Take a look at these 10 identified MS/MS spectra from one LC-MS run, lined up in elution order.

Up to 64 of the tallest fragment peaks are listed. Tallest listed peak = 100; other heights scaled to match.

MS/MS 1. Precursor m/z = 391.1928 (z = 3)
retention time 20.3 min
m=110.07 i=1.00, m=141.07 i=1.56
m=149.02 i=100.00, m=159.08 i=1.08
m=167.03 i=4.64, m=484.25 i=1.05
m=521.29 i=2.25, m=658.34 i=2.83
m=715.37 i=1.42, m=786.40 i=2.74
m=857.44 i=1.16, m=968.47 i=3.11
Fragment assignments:
  521.29 y4
  658.34 y5 +H
  715.37 y6 +G
  786.40 y7 +A
  857.44 y8 +A
  968.47 y9-17
  159.08 a2
  110.07 immonium H
Match: GEQAAGHARQF - 90%
Molecular formula: C49H74N18O16
Mass error: +3.0 ppm
Organism: Homo sapiens
Measured neutral mass: 1170.557 Da
Residues whose order the peaks leave open: G1-Q3, A8-F11

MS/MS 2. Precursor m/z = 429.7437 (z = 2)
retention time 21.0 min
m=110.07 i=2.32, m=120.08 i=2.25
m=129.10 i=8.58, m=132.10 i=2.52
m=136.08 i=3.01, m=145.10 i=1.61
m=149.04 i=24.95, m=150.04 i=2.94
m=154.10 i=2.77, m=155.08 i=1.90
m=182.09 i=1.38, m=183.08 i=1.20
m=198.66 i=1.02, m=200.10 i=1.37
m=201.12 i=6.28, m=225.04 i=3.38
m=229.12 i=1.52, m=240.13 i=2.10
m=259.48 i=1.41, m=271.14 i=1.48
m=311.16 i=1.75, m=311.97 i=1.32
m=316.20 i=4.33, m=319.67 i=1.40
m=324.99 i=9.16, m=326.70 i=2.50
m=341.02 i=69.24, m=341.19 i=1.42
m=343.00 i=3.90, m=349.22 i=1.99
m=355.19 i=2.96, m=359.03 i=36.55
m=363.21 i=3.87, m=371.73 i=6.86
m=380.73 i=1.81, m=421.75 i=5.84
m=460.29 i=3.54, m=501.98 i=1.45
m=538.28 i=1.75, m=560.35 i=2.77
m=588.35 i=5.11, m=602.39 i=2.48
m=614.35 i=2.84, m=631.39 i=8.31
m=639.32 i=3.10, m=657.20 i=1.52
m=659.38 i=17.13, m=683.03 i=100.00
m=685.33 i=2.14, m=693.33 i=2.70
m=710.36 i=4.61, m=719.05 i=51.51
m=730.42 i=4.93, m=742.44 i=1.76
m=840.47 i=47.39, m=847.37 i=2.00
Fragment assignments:
  132.10 y1 +L
  460.29 y4 +RTA
  588.35 y5 +Q
  659.38 y6 +A
  730.42 y7 +A
  200.10 b2 +QA
  271.14 b3 +A
  182.09 b2-18
  183.08 b2-17
  538.28 b5-17
  639.32 b6-17
  319.67 b6-18^2+
  710.36 b7-17
  355.19 b7-18^2+
Match: QAAQRTAL - 90%
Molecular formula: C35H63N13O12
Mass error: +1.1 ppm
Organism: Homo sapiens
Measured neutral mass: 857.473 Da
Residues whose order the peaks leave open: R5-A7

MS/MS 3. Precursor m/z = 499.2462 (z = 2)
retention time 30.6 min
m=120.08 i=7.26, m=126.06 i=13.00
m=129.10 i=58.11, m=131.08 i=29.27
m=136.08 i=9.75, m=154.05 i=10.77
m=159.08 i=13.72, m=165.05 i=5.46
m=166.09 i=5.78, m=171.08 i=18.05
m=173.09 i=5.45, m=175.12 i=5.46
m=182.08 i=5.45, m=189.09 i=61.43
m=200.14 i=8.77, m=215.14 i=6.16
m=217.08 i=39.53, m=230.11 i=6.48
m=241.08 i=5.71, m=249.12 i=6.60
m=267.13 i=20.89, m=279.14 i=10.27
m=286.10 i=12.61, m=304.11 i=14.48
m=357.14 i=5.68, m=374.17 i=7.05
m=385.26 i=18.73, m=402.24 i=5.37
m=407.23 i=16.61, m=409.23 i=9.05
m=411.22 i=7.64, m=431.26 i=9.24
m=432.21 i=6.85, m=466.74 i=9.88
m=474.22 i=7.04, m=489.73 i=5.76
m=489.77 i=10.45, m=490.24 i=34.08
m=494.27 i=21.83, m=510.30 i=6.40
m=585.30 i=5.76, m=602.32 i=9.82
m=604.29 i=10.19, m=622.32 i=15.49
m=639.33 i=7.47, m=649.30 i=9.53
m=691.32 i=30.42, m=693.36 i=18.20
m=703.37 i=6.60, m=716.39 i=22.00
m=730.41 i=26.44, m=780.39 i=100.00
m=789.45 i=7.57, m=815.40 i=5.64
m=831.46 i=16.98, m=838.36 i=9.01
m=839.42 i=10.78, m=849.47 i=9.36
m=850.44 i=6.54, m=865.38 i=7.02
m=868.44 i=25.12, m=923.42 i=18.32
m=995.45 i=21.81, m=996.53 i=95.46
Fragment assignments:
  182.08 y1 +Y
  411.22 y3 +KT
  510.30 y4 +V
  639.33 y5 +E
  839.42 y7 +AE
  159.08 b2 +SA
  230.11 b3 +A
  131.08 a2
  490.24 precursor-18^2+
  136.08 immonium Y
Match: SAAEEVKTY - 90%
Molecular formula: C43H68N10O17
Mass error: +1.5 ppm
Organism: Homo sapiens
Measured neutral mass: 996.478 Da
Residues whose order the peaks leave open: S1-A2, K7-T8
Apparently also in the isolation window: SESAQSKM(ox)L, charge 2, m/z 498.74; its peaks: b2 217.08, y2 279.14, b3 304.11, y3 407.23, y4 494.27, y5 622.32, y6 693.36, y7 780.39

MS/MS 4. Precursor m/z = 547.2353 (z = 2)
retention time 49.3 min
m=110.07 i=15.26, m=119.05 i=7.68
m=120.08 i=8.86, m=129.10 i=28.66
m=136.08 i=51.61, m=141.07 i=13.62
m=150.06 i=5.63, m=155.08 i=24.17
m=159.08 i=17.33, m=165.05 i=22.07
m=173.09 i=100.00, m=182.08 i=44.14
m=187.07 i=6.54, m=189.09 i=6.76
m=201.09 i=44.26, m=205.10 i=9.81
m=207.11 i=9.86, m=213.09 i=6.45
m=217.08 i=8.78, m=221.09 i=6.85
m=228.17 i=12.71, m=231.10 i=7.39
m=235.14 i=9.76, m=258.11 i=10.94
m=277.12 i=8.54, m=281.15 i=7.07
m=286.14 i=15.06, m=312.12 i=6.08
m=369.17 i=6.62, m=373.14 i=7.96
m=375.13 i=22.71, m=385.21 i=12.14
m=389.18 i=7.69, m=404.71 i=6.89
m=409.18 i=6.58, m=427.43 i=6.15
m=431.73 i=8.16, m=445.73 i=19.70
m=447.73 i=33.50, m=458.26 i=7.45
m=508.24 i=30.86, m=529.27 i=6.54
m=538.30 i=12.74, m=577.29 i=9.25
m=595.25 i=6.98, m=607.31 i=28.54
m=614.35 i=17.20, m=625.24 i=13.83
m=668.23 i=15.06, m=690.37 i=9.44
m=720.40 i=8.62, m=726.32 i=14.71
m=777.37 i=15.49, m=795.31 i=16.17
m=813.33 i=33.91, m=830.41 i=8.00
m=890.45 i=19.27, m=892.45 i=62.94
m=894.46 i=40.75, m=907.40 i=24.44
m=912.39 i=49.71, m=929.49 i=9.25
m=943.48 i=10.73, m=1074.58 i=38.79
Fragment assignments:
  182.08 y1 +Y
  281.15 y2 +V
  907.40 y8
  187.07 b2 +GE
  595.25 b6
  813.33 b8 +SM
  912.39 b9 +V
  795.31 b8-18
  159.08 a2
  409.18 internal-GDVH
  110.07 immonium H
  136.08 immonium Y
Match: GEGDVHSMVY - 90%
Molecular formula: C46H68N12O17S
Mass error: +1.3 ppm
Organism: Homo sapiens
Measured neutral mass: 1092.456 Da
Residues whose order the peaks leave open: G1-E2, G3-H6, S7-M8

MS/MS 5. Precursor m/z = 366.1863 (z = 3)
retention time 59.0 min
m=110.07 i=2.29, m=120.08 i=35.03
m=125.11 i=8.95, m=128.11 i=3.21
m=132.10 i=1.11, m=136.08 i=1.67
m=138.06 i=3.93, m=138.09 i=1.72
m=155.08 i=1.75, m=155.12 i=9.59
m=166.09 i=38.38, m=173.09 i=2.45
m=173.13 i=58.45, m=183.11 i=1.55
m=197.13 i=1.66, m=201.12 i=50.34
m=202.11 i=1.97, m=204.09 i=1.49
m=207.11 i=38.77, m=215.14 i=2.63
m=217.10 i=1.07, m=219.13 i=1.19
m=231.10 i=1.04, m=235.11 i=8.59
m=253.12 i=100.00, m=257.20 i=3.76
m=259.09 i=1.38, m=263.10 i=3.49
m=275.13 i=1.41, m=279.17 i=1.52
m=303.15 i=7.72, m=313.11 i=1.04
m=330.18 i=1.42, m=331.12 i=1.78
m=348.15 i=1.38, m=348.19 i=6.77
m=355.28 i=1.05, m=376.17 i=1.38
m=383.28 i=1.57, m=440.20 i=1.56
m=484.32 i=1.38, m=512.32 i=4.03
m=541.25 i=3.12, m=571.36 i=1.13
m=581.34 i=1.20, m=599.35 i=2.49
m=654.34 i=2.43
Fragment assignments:
  166.09 y1 +F
  303.15 y2 +H
  440.20 y3 +H
  541.25 y4 +T
  654.34 y5 +L
  173.09 a2
  376.17 internal-THH
  110.07 immonium H
  120.08 immonium F
Match: AEELLTHHF - 99%
Molecular formula: C50H73N13O15
Mass error: +2.0 ppm
Organism: Homo sapiens
Measured neutral mass: 1095.537 Da
Residues whose order the peaks leave open: A1-L4

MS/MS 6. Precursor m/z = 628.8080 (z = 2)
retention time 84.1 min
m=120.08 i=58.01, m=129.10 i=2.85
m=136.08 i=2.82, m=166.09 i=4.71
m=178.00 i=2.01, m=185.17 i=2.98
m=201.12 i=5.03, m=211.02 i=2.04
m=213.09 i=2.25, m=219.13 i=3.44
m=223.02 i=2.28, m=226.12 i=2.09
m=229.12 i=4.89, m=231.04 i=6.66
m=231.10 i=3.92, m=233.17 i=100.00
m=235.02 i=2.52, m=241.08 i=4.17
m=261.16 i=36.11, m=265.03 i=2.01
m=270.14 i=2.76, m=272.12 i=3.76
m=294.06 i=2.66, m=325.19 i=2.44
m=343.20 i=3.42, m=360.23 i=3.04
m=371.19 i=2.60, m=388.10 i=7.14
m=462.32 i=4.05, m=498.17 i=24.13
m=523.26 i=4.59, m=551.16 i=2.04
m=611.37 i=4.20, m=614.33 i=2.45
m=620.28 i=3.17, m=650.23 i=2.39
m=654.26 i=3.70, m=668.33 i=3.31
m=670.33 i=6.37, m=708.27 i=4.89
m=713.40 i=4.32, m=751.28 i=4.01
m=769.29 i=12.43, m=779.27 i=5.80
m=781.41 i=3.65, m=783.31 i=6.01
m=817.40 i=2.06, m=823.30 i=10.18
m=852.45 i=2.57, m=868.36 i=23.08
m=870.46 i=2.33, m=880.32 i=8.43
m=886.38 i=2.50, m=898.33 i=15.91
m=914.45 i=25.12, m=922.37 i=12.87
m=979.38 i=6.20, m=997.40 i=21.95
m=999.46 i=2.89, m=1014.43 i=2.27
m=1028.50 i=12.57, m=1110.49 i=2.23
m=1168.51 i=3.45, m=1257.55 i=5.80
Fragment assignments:
  523.26 y4
  670.33 y5 +F
  817.40 y6 +F
  914.45 y7 +P
  1028.50 y8 +N
  229.12 b2 +VE
  201.12 a2
  120.08 immonium F
  136.08 immonium Y
Match: VENPFFGQRY - 99%
Molecular formula: C59H81N15O16
Mass error: +2.3 ppm
Organism: Homo sapiens
Measured neutral mass: 1255.601 Da
Residues whose order the peaks leave open: V1-E2, G7-Y10

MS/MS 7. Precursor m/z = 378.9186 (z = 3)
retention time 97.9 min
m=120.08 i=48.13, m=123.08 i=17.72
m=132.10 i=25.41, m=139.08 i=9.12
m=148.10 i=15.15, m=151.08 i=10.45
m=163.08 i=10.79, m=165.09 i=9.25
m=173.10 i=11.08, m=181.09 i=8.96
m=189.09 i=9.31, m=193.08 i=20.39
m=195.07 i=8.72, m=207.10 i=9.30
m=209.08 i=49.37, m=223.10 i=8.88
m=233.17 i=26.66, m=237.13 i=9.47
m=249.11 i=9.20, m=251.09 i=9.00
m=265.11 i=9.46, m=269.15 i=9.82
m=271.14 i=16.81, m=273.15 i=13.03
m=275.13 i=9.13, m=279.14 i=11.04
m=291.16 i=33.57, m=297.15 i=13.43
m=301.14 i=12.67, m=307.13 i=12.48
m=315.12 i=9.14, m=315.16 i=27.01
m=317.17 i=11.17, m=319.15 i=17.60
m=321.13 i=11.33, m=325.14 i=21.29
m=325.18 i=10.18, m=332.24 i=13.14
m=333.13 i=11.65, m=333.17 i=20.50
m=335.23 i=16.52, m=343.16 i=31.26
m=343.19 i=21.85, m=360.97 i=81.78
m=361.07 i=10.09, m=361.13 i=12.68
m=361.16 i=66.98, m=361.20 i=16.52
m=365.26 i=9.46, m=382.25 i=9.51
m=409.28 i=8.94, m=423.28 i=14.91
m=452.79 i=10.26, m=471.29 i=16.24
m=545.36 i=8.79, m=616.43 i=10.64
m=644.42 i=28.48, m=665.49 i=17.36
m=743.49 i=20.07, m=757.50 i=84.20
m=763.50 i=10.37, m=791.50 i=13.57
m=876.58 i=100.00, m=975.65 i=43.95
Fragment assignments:
  132.10 y1 +L
  545.36 b4
  644.42 b5 +V
  791.50 b6 +F
  452.79 b7^2+ +L
  233.17 a2
  616.43 a5
  763.50 a6
  120.08 immonium F
Match: FIRKVFLVL - 90%
Molecular formula: C58H95N13O10
Mass error: +1.3 ppm
Organism: Homo sapiens
Measured neutral mass: 1133.734 Da
Residues whose order the peaks leave open: F1-K4

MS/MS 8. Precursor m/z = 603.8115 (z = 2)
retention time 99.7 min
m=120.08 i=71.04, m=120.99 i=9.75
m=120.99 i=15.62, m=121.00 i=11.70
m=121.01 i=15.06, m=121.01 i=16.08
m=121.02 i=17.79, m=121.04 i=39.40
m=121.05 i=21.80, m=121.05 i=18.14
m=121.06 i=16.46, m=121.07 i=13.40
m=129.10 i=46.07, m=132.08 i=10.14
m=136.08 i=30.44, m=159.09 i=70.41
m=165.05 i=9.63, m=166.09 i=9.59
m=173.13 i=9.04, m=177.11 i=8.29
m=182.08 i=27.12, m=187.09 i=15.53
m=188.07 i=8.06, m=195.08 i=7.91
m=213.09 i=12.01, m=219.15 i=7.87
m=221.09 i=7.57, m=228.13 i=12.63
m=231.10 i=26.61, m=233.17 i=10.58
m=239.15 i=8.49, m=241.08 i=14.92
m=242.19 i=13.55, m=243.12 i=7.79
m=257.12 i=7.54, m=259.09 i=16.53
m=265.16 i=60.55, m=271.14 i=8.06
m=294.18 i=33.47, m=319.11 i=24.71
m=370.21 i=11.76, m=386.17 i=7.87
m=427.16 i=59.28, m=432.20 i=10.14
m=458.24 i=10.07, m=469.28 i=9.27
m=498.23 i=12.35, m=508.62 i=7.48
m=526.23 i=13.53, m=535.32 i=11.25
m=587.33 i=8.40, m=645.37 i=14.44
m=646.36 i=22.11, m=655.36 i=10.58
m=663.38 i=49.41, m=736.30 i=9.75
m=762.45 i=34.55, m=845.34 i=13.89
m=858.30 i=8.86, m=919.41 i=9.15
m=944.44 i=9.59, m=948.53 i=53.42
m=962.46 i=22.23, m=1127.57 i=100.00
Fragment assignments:
  166.09 y1 +F
  294.18 y2 +K
  535.32 y4 +QL
  663.38 y5 +Q
  762.45 y6 +V
  948.53 y7 +W
  259.09 b2 +EE
  646.36 y5-17
  241.08 b2-18
  427.16 b3-18
  526.23 b4-18
  231.10 a2
  370.21 internal-QQL
  469.28 internal-VQQL
  120.08 immonium F
  159.09 immonium W
Match: EEWVQQLKF - 99%
Molecular formula: C57H83N13O16
Mass error: +0.3 ppm
Organism: Homo sapiens
Measured neutral mass: 1205.608 Da
Residues whose order the peaks leave open: Q6-L7

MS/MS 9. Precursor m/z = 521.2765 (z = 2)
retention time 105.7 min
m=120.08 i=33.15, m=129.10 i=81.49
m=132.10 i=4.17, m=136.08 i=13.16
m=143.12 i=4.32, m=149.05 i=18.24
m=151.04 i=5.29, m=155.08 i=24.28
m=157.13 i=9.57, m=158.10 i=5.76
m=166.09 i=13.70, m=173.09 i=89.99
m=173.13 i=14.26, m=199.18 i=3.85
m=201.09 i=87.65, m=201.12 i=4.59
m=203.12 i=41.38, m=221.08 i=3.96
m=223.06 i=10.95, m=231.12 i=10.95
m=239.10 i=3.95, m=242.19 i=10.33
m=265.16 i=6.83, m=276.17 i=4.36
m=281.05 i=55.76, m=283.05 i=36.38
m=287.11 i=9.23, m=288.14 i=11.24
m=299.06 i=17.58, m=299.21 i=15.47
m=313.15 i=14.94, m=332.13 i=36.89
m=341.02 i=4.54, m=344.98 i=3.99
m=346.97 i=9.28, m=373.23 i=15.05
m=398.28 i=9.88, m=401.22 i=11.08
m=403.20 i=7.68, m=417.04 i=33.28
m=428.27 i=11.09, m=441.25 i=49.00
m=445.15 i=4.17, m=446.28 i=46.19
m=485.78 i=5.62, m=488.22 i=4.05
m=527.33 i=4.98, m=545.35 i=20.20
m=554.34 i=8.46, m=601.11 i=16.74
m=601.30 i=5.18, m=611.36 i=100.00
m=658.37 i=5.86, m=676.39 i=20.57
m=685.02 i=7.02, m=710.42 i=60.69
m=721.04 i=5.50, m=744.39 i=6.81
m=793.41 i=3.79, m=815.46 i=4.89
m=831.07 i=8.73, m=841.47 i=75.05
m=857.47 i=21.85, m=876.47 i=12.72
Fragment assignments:
  166.09 y1 +F
  313.15 y2 +F
  441.25 y3 +K
  554.34 y4 +I
  611.36 y5 +G
  710.42 y6 +V
  841.47 y7 +M
  201.09 b2 +AE
  332.13 b3 +M
  488.22 b5 +VG
  601.30 b6 +I
  876.47 b8 +KF
  173.09 a2
  203.12 internal-MV-28
  231.12 internal-MV
  242.19 internal-IK
  276.17 internal-KF
  288.14 internal-MVG
  299.21 internal-GIK
  398.28 internal-VGIK
  401.22 internal-MVGI
  446.28 internal-GIKF
  120.08 immonium F
Match: AEMVGIKFF - 99%
Molecular formula: C50H76N10O12S
Mass error: +1.9 ppm
Organism: Homo sapiens
Measured neutral mass: 1040.538 Da
Residues whose order the peaks leave open: A1-E2

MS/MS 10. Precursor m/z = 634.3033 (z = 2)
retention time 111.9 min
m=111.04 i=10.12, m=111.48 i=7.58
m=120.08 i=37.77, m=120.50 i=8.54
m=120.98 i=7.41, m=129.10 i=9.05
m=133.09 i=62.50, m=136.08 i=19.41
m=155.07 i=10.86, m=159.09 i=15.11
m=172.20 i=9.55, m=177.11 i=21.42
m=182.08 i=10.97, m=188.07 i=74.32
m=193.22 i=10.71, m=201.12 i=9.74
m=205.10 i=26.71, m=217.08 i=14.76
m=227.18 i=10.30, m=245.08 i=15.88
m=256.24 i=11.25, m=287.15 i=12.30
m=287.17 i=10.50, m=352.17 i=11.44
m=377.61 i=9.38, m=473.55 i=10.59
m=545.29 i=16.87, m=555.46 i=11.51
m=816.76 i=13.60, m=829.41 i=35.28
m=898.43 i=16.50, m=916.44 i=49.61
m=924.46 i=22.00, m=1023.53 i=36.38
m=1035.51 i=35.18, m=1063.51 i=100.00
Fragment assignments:
  205.10 y1 +W
  352.17 y2 +F
  924.46 y7
  1023.53 y8 +V
  245.08 b2 +DE
  829.41 b7
  916.44 b8 +S
  1063.51 b9 +F
  898.43 b8-18
  217.08 a2
  1035.51 a9
  120.08 immonium F
  159.09 immonium W
Match: DEVSRLESFW - 99%
Molecular formula: C57H82N14O19
Mass error: +3.1 ppm
Organism: Homo sapiens
Measured neutral mass: 1266.592 Da
Residues whose order the peaks leave open: D1-E2, S4-E7

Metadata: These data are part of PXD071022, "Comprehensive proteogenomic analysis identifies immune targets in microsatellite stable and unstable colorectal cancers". The sample was prepared from Homo sapiens. Sample details: material: primary tumor tissue (colon); clinical group: colorectal signet ring cell carcinoma; extract: HLA class I peptides (W6/32 immunoprecipitation). No protease was used to prepare these peptides. The data come from Orbitrap Ascend.